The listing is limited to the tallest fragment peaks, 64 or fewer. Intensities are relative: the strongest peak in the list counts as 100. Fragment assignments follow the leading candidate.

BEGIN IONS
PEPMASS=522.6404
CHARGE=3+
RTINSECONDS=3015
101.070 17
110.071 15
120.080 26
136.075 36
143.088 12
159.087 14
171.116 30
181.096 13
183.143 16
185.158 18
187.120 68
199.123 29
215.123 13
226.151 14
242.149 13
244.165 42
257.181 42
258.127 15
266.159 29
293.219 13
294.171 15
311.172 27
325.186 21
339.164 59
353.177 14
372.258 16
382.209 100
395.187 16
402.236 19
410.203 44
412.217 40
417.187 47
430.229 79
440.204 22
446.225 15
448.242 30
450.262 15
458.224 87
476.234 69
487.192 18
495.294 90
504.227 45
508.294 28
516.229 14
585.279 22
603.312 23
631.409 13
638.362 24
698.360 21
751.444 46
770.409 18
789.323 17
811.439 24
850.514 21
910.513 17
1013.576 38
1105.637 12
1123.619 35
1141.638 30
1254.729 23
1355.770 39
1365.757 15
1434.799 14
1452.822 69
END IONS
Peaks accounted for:
244.165 y2 +PK
372.258 y3 +K
638.362 y5 +EH
751.444 y6 +L
850.514 y7 +V
1013.576 y8 +Y
1141.638 y9 +Q
1254.729 y10 +I
1355.770 y11 +T
1452.822 y12 +P
311.172 y5-NH3 2+
1123.619 y9-H2O
1434.799 y12-H2O
603.312 internal-PTIQY
101.070 imm. Q
110.071 imm. H
136.075 imm. Y
Rank 1: LPTIQYVLEHKPK, confident
Modifications: none | Precursor mass error: +1.1 ppm | Share of listed intensity explained: 27% | Bonds covered: 10 of 12 | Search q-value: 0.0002 | Cleavage: one end was not made by the enzyme | Order taken from the database: E9-H10, P12-K13

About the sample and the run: Digestion enzyme: trypsin.